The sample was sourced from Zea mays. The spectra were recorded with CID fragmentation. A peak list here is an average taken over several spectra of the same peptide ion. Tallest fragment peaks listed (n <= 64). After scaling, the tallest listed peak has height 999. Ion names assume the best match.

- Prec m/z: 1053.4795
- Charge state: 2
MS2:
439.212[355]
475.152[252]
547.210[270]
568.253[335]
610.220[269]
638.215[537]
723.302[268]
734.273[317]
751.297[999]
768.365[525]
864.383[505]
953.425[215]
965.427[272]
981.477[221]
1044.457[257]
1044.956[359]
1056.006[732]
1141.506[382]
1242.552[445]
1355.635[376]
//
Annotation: 439.212 is y3+ +YEK | 568.253 is y4+ +E | 768.365 is y6+ +SL | 981.477 is y8+ +NV | 1141.506 is y9+ +C(cam) | 1242.552 is y10+ +T | 1355.635 is y11+ +L | 953.425 is y15++ | 475.152 is b4+ | 638.215 is b5+ +Y | 751.297 is b6+ +I | 864.383 is b7+ +L | 965.427 is b8+ +T | 734.273 is b6-NH3+ | 610.220 is a5+ | 723.302 is a6+ | 1044.457 is precursor-H2O++ | 1044.956 is precursor-NH3++
Best hit: AENC(cam)YILTC(cam)NVSLEYEK - almost certain, 99%
Modified residues: carbamidomethylation on C4 and carbamidomethylation on C9
Chemical formula: C90H140N22O32S2
Theoretical neutral mass: 2104.9445 Da
Intensity explained: 87%
Order not fixed by the main ion series: A1-E2, N3-C4, N10-V11, S12-L13, Y15-K17